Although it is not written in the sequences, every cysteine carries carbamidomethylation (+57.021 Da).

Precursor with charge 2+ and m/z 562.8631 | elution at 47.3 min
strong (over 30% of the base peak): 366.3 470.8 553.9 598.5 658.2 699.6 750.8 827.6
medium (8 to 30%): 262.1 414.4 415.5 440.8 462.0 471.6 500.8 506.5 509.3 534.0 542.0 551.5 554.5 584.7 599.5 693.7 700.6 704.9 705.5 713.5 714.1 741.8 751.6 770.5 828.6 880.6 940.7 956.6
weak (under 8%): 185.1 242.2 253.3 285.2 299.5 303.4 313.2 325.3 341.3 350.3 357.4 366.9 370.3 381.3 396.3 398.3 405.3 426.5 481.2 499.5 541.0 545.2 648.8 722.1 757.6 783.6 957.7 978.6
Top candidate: IALGATPVVRK (0.99)
Formula: C51H93N15O13 | Calculated monoisotopic mass: 1123.7077 Da | Precursor error: +3.5 ppm | Intensity explained: 50% | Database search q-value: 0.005 | Stretches of unproven order: P7-V9
Ions assigned: 185.1 -> b2; 285.2 -> y2-H2O; 303.4 -> y2; 350.3 -> y6^2; 398.3 -> a5; 414.4 -> y8^2; 426.5 -> b5; 462.0 -> y9-H2O^2; 470.8 -> y9^2; 506.5 -> y10^2; 509.3 -> b6-H2O; 553.9 -> prec-H2O^2; 598.5 -> y5; 599.5 -> y5 M+1; 699.6 -> y6; 700.6 -> y6 M+1; 705.5 -> b8-H2O; 770.5 -> y7; 827.6 -> y8; 828.6 -> y8 M+1; 940.7 -> y9; 978.6 -> b10

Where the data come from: Sample details: material: root nodule bacteroids. Cleavage enzyme: trypsin. Spectra were recorded on LTQ Orbitrap using CID fragmentation. Low-resolution MS/MS; allow 0.5 m/z on fragment masses.